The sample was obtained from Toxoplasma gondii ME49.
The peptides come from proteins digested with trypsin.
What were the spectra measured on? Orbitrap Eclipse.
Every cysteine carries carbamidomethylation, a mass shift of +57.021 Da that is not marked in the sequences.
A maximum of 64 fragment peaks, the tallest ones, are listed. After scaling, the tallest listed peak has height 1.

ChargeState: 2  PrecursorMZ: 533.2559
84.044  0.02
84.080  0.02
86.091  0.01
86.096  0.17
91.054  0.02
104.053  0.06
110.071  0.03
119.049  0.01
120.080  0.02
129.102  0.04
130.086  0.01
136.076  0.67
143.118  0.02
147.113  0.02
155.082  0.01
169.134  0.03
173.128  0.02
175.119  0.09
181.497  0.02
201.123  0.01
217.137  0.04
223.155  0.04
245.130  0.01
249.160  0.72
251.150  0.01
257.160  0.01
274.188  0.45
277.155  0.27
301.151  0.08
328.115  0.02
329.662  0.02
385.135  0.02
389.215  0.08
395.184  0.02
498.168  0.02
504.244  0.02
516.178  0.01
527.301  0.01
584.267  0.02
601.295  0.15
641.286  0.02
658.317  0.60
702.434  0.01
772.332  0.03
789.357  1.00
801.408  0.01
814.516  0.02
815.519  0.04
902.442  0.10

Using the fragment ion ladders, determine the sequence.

The neutral mass of the precursor (m/z 533.2559, 2+) is 1064.497 Da.

y ladder (C-terminus first), start = water + proton (19.018):
y1 175.119: +156.101 = R
y2 274.188: +99.069 = V
y3 389.215: +115.027 = D
y4 504.244: +115.029 = D
y5 601.295: +97.051 = P
y6 658.317: +57.022 = G
y7 789.357: +131.040 = M
y8 902.442: +113.085 = L/I
Delta mass, final y ion to intact peptide (MH+): 163.06 = Y

The assignment is YLMGPDDVR, and calculation gives its mass as 1064.496 Da. The ladders do not distinguish L from I.

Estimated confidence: very high
Marked peaks: 86.096 -> immonium L/I; 104.053 -> immonium M; 136.076 -> immonium Y; 155.082 -> internal-GP; 175.119 -> y1; 217.137 -> internal-LM-CO; 245.130 -> internal-LM; 249.160 -> a2; 257.160 -> y2-NH3; 274.188 -> y2; 277.155 -> b2; 301.151 -> y5++; 328.115 -> internal-PDD; 329.662 -> y6++; 385.135 -> internal-GPDD; 389.215 -> y3; 395.184 -> y7++; 504.244 -> y4; 584.267 -> y5-NH3; 601.295 -> y5; 641.286 -> y6-NH3; 658.317 -> y6; 772.332 -> y7-NH3; 789.357 -> y7; 902.442 -> y8